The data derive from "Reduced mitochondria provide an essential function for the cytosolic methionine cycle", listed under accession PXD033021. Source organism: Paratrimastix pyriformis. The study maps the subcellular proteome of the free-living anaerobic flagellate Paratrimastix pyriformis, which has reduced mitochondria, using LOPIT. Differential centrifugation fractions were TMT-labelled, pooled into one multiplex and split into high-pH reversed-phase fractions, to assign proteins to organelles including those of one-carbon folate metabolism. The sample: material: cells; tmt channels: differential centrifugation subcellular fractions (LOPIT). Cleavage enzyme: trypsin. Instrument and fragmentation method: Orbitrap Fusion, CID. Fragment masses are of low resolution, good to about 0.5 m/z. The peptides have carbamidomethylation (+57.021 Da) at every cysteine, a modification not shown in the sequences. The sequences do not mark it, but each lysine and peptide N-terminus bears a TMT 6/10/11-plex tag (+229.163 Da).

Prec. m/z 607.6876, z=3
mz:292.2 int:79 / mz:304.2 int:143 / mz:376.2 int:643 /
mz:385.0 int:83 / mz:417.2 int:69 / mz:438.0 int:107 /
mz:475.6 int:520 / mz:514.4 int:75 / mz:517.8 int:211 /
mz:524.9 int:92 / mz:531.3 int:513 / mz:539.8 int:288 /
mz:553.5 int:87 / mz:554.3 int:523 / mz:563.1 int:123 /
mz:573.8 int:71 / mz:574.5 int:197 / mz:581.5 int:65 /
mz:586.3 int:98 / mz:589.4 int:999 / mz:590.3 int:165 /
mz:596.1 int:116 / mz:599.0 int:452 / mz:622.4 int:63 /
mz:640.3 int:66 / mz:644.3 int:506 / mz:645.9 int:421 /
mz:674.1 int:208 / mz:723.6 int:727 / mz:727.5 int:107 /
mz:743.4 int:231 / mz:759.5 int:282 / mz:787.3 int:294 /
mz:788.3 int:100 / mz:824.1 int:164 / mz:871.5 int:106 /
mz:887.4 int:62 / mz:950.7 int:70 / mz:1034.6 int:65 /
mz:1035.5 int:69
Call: LPLSFYQVLNLER (prob. 99%)
PTMs: only the fixed ones
Chemical formula: C83[13C]4H138N19[15N]O22
Monoisotopic mass: 1820.0399 Da
Error: +0.6 ppm
Explained intensity: 55%
Protein match: Vacuolar protein sorting-associated protein 13a (PAPYR_9288, A0ABQ8UEC9)
Protein's organism: Paratrimastix pyriformis
Precursor neutral mass: 1820.041 Da
Stretches of unproven order: L1-S4
Marked peaks:
- b8^2, 589.4
- b6^2, 475.6
- y4, 531.3
- y5, 644.3
- b9^2, 645.9
- b5, 787.3
- b7^2, 539.8
- b11^2 or a5, 759.5
- y6, 743.4
- y8^2, 517.8
- b12^2, 824.1
- y2, 304.2
- y7, 871.5
- b5 M+1, 788.3
- b6, 950.7
- y3, 417.2
- b4, 640.3
- y8, 1034.6
- b4-H2O, 622.4